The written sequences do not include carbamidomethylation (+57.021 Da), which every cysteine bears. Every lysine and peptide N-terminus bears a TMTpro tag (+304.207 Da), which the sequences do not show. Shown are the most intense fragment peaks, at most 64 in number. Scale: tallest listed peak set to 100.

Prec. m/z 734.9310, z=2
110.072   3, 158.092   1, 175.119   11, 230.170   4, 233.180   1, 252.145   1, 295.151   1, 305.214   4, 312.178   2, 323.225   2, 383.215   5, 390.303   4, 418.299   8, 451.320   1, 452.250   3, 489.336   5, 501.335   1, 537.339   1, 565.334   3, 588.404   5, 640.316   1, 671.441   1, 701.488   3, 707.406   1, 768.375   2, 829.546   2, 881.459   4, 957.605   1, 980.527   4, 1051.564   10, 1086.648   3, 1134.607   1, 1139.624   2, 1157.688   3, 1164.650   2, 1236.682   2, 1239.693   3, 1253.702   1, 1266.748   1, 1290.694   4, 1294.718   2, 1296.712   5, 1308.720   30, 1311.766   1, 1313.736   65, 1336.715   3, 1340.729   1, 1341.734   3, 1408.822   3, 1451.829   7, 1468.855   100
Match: LAVLQQEAHR, probability 99%
Elemental formula: C58[13C]7H110N18[15N]2O18; Theoretical neutral mass: 1467.8483 Da; Explained intensity: 54%; Organism: Python bivittatus
Assigned peaks:
1468.86: precursor
175.12: y1
1051.56: y9
418.30: b1
383.22: y3
588.40: b3
489.34: b2
881.46: y7
305.21: tag ion
980.53: y8
390.30: a1
110.07: imm. H
701.49: b4
1086.65: b7
1157.69: b8
829.55: b5
768.38: y6
312.18: y2
640.32: y5
957.61: b6
295.15: y2-17
158.09: y1-17

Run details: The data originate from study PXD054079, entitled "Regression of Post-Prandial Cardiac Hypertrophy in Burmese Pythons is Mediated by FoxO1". This sample is of Python bivittatus origin. Experimental condition: material: heart ventricle tissue; mixed: pooled feeding timepoints (TMT multiplex). The protease used was trypsin. Instrument for these spectra: Q Exactive HF-X. Peaks come from MaxQuant's processed lists, in which most multiply charged fragments are given as 1+.